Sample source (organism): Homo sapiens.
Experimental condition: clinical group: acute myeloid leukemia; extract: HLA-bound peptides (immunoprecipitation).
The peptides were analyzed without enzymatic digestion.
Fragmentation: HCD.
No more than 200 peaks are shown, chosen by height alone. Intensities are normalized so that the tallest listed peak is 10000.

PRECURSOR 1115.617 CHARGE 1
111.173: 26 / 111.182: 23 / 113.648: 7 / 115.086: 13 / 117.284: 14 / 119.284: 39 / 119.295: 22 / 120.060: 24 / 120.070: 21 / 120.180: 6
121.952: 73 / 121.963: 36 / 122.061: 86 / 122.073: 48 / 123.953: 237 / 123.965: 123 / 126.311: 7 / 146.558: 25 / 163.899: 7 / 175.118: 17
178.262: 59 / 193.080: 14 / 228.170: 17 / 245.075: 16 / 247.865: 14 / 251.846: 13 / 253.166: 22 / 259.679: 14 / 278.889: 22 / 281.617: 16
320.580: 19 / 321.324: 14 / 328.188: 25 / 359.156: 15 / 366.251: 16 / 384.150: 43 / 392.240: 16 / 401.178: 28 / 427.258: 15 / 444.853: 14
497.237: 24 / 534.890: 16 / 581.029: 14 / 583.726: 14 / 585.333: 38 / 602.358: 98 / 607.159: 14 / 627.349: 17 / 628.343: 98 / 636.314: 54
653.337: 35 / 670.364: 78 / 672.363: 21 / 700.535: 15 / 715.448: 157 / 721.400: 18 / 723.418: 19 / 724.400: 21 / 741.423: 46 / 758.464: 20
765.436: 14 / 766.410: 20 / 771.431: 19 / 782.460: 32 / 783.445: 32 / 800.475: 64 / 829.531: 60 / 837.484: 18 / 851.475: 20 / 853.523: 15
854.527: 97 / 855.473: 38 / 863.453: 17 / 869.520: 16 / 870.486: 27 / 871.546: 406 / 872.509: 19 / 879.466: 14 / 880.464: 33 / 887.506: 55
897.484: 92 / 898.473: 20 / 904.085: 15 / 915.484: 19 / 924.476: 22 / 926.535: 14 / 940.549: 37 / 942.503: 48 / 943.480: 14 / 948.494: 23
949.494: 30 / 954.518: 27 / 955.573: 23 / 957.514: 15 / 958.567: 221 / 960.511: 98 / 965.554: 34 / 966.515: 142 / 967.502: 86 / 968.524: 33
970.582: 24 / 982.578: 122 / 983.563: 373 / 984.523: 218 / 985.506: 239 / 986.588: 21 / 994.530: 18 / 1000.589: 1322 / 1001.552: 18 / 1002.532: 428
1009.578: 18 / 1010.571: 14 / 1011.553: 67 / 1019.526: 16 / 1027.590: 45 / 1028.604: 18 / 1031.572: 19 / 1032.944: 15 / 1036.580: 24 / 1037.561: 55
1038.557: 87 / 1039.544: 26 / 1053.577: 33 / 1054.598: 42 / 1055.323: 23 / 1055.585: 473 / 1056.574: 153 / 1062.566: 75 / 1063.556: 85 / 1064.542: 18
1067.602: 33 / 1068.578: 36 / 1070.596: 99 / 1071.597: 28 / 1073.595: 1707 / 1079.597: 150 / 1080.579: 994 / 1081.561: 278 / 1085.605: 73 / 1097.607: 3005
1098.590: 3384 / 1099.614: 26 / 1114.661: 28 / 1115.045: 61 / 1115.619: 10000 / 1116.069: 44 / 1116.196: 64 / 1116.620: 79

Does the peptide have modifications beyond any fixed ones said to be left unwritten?
No.

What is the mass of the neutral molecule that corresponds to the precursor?
It is 1114.610 Da, since (m/z − 1.00728) × 1 gives that value.

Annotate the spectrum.
b2 (245.075) | b3 (401.178) | b4-17 (497.237) | y5-17 (585.333) | y5 (602.358) | b5-17 (653.337) | b5 (670.364) | y6 (715.448) | b6-18 (765.436) | b6-17 (766.410) | b6 (783.445) | y7-18 (853.523) | y7-17 (854.527) | y7 (871.546) | b7-18 (879.466) | b7-17 (880.464) | b7 (897.484) | b8-18 (966.515) | b8-17 (967.502) | y8-18 (982.578) | y8-17 (983.563) | b8 (984.523) | y8 (1000.589) | precursor-18 (1097.607) | precursor-17 (1098.590) | precursor (1115.619) | precursor+i (1116.620)

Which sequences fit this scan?
DERLRINSL
ID confidence: very strong, 99%

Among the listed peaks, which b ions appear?
b2, b3, b5, b6, b7 and b8.

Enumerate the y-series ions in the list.
y5, y6, y7 and y8.